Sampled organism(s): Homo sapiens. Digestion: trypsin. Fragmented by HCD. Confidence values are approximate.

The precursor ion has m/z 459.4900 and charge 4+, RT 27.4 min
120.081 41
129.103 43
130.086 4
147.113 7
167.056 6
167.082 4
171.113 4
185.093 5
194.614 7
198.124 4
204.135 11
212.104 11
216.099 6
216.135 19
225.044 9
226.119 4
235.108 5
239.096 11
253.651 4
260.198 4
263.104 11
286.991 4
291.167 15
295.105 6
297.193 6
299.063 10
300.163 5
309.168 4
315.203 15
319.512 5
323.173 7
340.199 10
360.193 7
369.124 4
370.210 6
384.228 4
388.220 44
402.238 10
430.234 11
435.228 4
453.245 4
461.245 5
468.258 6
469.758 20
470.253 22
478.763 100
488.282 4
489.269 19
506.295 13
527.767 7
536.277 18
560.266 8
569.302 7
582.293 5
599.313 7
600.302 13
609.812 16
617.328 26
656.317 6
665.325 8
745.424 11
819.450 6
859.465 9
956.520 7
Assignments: [(147.113, "y1"), (204.135, "y2"), (291.167, "y3"), (388.220, "y4"), (194.614, "y4 2+"), (745.424, "y7"), (859.465, "y8"), (430.234, "y8 2+"), (956.520, "y9"), (478.763, "y9 2+"), (319.512, "y9 3+"), (536.277, "y10 2+"), (216.135, "b2"), (315.203, "b3"), (402.238, "b4"), (489.269, "b5"), (617.328, "b6"), (309.168, "b6 2+"), (609.812, "b11 2+"), (129.103, "y1-H2O"), (130.086, "y1-NH3"), (370.210, "y4-H2O"), (469.758, "y9-H2O 2+"), (470.253, "y9-NH3 2+"), (527.767, "y10-NH3 2+"), (198.124, "b2-H2O"), (297.193, "b3-H2O"), (384.228, "b4-H2O"), (599.313, "b6-H2O"), (600.302, "b6-NH3"), (300.163, "b6-H2O 2+"), (665.325, "b12-NH3 2+"), (167.082, "int(PS-H2O)"), (185.093, "int(PS)"), (212.104, "int(PN)"), (216.099, "int(SQ)"), (235.108, "int(FD-CO)"), (263.104, "int(FD)"), (340.199, "int(PNK)"), (468.258, "int(PNKQ)"), (120.081, "imm. F")]
Peptide: SKVSSQFDPNKQTPSGK (near certain, 99%)
Formula: C78H127N23O28
Theoretical neutral mass: 1833.9221 Da
Precursor error: +4.8 ppm
Intensity explained: 81%
Bond coverage: 14 of 16
Protein match: Exosome complex component 10 (EXOSC10, Q01780)
Location: 834-850
Neutral mass: 1833.931 Da